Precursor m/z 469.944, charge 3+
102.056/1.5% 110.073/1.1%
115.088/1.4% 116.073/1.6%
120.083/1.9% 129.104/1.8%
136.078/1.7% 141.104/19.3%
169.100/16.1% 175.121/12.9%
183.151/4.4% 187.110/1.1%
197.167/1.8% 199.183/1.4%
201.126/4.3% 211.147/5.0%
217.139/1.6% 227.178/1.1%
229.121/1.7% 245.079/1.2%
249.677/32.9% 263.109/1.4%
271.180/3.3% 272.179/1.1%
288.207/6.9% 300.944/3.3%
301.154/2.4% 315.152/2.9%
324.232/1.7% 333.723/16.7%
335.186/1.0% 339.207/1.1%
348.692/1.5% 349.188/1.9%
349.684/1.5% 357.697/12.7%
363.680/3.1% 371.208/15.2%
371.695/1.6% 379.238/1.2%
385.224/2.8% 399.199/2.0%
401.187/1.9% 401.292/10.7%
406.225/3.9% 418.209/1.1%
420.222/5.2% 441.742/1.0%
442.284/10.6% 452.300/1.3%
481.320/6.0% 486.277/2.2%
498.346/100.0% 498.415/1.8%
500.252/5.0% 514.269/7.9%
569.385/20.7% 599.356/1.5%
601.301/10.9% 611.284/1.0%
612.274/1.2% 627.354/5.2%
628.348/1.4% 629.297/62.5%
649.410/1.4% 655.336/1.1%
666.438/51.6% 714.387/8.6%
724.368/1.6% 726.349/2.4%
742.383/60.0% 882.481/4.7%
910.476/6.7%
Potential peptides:
1. DLRDELPAPLLR	very strong
Backbone bonds with an ion: 10 of 11
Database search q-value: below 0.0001
Order taken from the database: D1-L2
Peaks accounted for:
* 102.056 = E immonium
* 141.104 = internal PA-CO
* 169.100 = internal PA
* 175.121 = y1
* 183.151 = internal LP-CO
* 199.183 = internal LL-CO
* 201.126 = a2
* 211.147 = internal LP
* 227.178 = internal LL
* 229.121 = b2
* 245.079 = internal DE
* 249.677 = y4²⁺
* 271.180 = y2-NH3
* 288.207 = y2
* 315.152 = b5²⁺
* 324.232 = internal PLL
* 333.723 = y6²⁺
* 371.695 = b6²⁺
* 379.238 = internal LPAP
* 385.224 = b3
* 401.292 = y3
* 420.222 = b7²⁺
* 481.320 = y4-NH3
* 498.346 = y4
* 500.252 = b4
* 514.269 = internal LRDE
* 569.385 = y5
* 601.301 = a5
* 611.284 = b5-H2O
* 612.274 = b5-NH3
* 629.297 = b5
* 649.410 = y6-NH3
* 666.438 = y6
* 714.387 = a6
* 724.368 = b6-H2O
* 742.383 = b6
* 882.481 = a8
* 910.476 = b8

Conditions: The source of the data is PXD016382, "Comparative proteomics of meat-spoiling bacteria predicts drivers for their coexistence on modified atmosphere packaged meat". Digestion of the proteins employed trypsin. The instrument was Q Exactive HF-X, and the fragmentation method was HCD.